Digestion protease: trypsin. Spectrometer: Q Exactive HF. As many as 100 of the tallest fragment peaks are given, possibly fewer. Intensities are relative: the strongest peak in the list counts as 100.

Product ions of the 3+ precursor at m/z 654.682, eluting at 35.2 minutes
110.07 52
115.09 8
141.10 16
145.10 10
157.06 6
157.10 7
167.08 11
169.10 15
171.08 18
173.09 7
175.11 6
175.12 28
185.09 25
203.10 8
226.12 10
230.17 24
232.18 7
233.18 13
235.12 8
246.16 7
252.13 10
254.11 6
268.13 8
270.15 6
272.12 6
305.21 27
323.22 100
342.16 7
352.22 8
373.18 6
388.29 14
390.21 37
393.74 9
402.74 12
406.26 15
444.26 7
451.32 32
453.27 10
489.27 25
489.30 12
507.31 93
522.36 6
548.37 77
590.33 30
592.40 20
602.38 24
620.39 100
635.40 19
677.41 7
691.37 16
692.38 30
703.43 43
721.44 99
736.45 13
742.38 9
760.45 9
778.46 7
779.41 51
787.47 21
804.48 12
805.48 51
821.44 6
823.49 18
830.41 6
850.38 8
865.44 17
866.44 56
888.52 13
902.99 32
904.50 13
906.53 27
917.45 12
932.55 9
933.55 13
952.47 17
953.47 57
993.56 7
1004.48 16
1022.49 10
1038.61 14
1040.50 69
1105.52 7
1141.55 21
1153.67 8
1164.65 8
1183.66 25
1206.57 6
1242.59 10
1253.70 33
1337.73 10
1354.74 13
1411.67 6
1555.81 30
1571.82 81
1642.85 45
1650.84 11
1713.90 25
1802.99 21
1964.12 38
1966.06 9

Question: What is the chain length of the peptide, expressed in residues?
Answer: 17 residues long.

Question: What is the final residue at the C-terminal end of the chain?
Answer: R (arginine).

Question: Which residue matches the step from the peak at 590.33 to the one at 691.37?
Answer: The spacing of 101.04 matches threonine (T), whose residue mass is 101.05.

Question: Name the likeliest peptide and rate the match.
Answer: [TMTpro]-TTITTTSSSSTTVGSAR
Estimated confidence: 99%

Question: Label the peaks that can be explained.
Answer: 620.39 (b3) | 721.44 (b4) | 507.31 (b2) | 703.43 (b4-H2O) | 390.21 (y4) | 590.33 (y6) | 175.12 (y1) | 305.21 (cleaved tag) | 489.27 (y5) | 602.38 (b3-H2O) | 592.40 (a3) | 865.44 (y9) | 952.47 (y10) | 691.37 (y7) | 406.26 (b1) | 804.48 (b5-H2O) | 489.30 (b2-H2O) | 246.16 (y2) | 373.18 (y4-NH3)
Probably co-isolated: [TMTpro]-K[TMTpro]EGDGSATTDAAPATSPK[TMTpro] (4+, m/z 654.86): 451.32 (y1) | 548.37 (y2) | 635.40 (y3) | 736.45 (y4) | 1038.61 (b4) | 1253.70 (b7) | 1354.74 (b8)